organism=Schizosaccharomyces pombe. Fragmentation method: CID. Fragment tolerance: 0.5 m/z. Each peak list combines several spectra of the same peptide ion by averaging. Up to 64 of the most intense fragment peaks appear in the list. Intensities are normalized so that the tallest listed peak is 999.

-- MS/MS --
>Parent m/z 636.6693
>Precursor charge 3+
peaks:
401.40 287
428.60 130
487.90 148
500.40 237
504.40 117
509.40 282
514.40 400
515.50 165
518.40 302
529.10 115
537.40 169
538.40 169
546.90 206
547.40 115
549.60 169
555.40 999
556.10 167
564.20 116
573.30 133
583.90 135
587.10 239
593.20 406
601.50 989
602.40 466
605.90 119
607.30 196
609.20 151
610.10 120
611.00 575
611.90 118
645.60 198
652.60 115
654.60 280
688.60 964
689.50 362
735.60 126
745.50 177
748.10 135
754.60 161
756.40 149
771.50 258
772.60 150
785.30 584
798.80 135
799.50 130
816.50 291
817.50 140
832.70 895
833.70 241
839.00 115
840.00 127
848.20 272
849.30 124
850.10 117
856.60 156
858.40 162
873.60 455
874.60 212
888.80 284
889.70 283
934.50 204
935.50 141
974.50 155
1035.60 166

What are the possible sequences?
VNGRSQEYTGQSSIRLL
Confidence: 99%
Other contenders: none in contention

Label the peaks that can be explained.
y3+ 401.40; y9++ 487.90; b5+ or y4+ 514.40; b9++ 518.40; b10++ or y14+++ 546.90; b15+++ 555.40; b16+++ 593.20; y5+ 601.50; y5+ isotope 602.40; b11++ 611.00; b12++ 654.60; y6+ 688.60; y6+ isotope 689.50; b14++ 754.60; b7+ 771.50; b7+ isotope 772.60; y7+ 816.50; y7+ isotope 817.50; b15++ 832.70; y15++ 848.20; y8+ 873.60; y8+ isotope 874.60; b8+ 934.50; b8+ isotope 935.50; b9+ 1035.60

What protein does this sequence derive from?
Probable ADP-ribosylation factor-binding protein C25H2.16c (SPBC25H2.16c, P87157), residues 517 to 533.

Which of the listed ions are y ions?
y3, y5, y6, y7, y8, y9 and y15.

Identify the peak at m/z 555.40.
It is b15+++ at m/z 555.40: the first 15 residues (VNGRSQEYTGQSSIR), charge 3+.